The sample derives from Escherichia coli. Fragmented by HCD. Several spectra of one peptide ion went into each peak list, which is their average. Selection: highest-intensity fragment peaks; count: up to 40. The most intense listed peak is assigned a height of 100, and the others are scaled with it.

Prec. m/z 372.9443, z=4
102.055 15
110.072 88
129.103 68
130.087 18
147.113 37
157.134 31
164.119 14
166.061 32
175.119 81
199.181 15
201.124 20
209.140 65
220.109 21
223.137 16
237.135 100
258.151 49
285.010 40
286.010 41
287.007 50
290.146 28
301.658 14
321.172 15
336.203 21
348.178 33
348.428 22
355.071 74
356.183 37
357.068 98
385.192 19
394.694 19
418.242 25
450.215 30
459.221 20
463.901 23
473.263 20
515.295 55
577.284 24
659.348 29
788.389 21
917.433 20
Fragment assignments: 102.055 immonium E; 110.072 immonium H; 175.119 y1; 209.140 a2; 237.135 b2; 258.151 y4²⁺; 290.146 y2; 321.172 y6-H2O²⁺; 336.203 b3; 348.178 y12⁴⁺; 348.428 y12⁴⁺ M+1; 385.192 y10³⁺; 418.242 y3; 450.215 y8-H2O²⁺; 459.221 y8²⁺; 463.901 y12³⁺; 473.263 b4; 515.295 y4; 577.284 y10²⁺; 659.348 y6; 788.389 y7; 917.433 y8
Assignment: VHVHVEEGSPKDR 99%
Formula: C63H101N21O21; Calculated monoisotopic mass: 1487.7481 Da; Share of listed intensity explained: 55%; Backbone bonds with an ion: 11 of 12; Protein: Universal stress protein F (uspF, P37903); Protein positions: 86-98; Residues whose order the peaks leave open: G8-S9